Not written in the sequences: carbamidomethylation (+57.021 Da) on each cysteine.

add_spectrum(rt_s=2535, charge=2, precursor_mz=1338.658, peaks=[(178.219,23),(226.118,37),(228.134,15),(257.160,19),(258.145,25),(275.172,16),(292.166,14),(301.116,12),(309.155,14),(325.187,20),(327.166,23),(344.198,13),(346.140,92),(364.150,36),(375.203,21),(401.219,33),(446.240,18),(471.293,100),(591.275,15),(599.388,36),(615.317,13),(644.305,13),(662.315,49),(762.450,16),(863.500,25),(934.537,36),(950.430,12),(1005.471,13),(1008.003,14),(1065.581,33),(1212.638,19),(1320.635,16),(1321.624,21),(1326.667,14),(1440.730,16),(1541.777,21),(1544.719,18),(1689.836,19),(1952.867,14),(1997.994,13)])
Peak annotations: 275.172 is y2 +QK, 471.293 is y4 +PV, 599.388 is y5 +K, 762.450 is y6 +Y, 863.500 is y7 +T, 934.537 is y8 +A, 1065.581 is y9 +M, 1212.638 is y10 +F, 1440.730 is y12 +NN, 1541.777 is y13 +T, 1008.003 is y17^2, 364.150 is b3 +DTF, 591.275 is b5 +LN, 662.315 is b6 +A, 257.160 is y2-H2O, 258.145 is y2-NH3, 1997.994 is y17-NH3, 346.140 is b3-H2O, 644.305 is b6-H2O, 226.118 is internal PQ, 228.134 is internal LN, 292.166 is internal YK, 309.155 is internal PQT-H2O, 325.187 is internal PVQ, 327.166 is internal PQT, 375.203 is internal FLN, 446.240 is internal FLNA
Peptide: DTFLNAPQTFTNNFMATYKPVQK (near certain)
Mods: none
Elemental formula: C122H182N30O36S
Share of listed intensity explained: 77%
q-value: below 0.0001
From protein: Uncharacterized protein (Fjoh_0609, A5FMC3)
Residues: 133-155
Species: Flavobacterium johnsoniae
Neutral mass: 2675.301 Da
Order taken from the database: D1-F3, L4-N5, P7-F10, P20-V21, Q22-K23

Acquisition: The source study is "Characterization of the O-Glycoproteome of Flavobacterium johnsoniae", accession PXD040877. Origin (species): Flavobacterium johnsoniae UW101. The sample: strain: UW101; extract: SDS-PAGE gel bands, trypsin digest. Proteolysis: trypsin. Acquisition instrument: Orbitrap Fusion Lumos.